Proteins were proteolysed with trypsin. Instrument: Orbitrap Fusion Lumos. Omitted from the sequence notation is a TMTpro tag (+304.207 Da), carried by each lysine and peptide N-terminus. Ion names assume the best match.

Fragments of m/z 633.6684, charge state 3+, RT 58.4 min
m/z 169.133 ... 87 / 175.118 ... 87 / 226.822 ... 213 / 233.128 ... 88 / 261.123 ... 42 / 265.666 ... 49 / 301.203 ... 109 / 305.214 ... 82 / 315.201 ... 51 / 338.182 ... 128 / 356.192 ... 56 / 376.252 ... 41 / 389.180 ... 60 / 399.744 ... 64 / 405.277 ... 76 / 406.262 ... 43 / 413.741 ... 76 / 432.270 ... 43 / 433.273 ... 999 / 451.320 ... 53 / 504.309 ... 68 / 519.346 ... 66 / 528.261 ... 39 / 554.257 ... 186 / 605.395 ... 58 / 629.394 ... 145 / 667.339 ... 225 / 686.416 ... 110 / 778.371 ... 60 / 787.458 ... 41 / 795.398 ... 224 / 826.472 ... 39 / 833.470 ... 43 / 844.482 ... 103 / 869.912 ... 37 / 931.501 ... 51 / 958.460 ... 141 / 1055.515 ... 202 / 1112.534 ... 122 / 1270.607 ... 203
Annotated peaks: 175.118 [y1] | 338.182 [y2] | 554.257 [y4] | 667.339 [y5] | 795.398 [y6] | 958.460 [y7] | 1055.515 [y8] | 528.261 [y8^2] | 1112.534 [y9] | 1270.607 [y11] | 433.273 [b1] | 629.394 [b3] | 686.416 [b4] | 787.458 [b5] | 844.482 [b6] | 778.371 [y6-NH3] | 826.472 [b6-H2O] | 405.277 [a1] | 233.128 [int. PY-CO] | 261.123 [int. PY] | 389.180 [int. PYQ] | 305.214 [cleaved tag]
Peptide: QPVGTGPYQLSEYR - secure
Modifications: only the fixed ones; Elemental formula: C79[13C]7H132N20[15N]2O26; Precursor error: -1.3 ppm; Bonds covered: 11 of 13; Precursor neutral mass: 1897.983 Da; Stretches of unproven order: P2-V3, S11-E12